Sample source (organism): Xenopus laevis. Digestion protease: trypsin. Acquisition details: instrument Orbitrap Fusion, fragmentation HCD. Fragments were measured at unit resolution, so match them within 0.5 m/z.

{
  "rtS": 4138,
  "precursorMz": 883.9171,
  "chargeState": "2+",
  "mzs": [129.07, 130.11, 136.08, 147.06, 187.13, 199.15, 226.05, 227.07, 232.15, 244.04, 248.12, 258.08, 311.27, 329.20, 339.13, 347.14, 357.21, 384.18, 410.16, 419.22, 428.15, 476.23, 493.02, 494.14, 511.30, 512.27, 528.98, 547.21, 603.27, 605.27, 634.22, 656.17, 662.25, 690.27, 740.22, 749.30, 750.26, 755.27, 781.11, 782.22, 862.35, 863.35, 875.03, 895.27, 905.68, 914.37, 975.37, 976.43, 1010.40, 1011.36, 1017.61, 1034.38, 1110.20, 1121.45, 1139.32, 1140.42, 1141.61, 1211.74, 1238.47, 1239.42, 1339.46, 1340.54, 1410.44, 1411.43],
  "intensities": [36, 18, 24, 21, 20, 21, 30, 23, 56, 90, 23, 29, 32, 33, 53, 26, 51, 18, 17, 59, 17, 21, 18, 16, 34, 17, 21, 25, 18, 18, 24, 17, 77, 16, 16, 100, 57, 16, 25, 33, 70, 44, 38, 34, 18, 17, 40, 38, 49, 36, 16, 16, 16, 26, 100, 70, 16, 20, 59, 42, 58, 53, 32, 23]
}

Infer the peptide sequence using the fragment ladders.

The 2+ precursor ion, m/z 883.9171, has neutral mass 1765.820 Da.

Series: y; read from: C-terminus; start: water plus a proton (19.018):
y2 232.15: +213.13 = a gap consistent with G + R, or N + V
y3 347.14: +114.99 = D
y5 547.21: +200.07 = a gap consistent with A + E, or C + P, or L/I + S, or T + V
y6 634.22: +87.01 = S
y7 781.11: +146.89 = F
y8 895.27: +114.16 = N
y9 1010.40: +115.13 = D
y10 1139.32: +128.92 = E
y11 1238.47: +99.15 = V
y12 1339.46: +100.99 = T
y13 1410.44: +70.98 = A
Remainder from the last y ion to MH+: 356.39 = a gap (residues unknown)

Start at 1.007 (a proton) and follow the b series from the N-terminus:
b2 244.04: +243.03 = a gap consistent with D + K/Q, or E + N, or G + W, or R + S
b3 357.21: +113.17 = L/I
b4 428.15: +70.94 = A

Reading, N- to C-terminus: [gap 243.03]LATVEDNFS[gap 200.07]D[gap 213.13] (unresolved stretches are given as masses). L = Leu or Ile.

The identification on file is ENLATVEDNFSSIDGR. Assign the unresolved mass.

243.03: EN, 243.086 by calculation
200.07: SI, 200.116 by calculation
213.13: GR, 213.123 by calculation
Whole peptide: calculated 1765.812 Da, measured 1765.820.

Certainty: 0.99
Peak labels: y10 1139.32 | b2 244.04 | y10 isotope 1140.42 | y11 1238.47 | y12 1339.46 | y2 232.15 | b3-H2O 339.13 | y12 isotope 1340.54 | b3 357.21 | y9 1010.40 | y11 isotope 1239.42 | precursor-H2O 2+ 875.03 | y9 isotope 1011.36 | b5-H2O 511.30 | y8 895.27 | a3 329.20 | y13 1410.44 | b2-H2O 226.05 | y10-H2O 1121.45 | y3 347.14 | y7 781.11 | y5 547.21 | y6 634.22 | y13 isotope 1411.43 | b4 428.15 | b4-H2O 410.16 | b7-NH3 740.22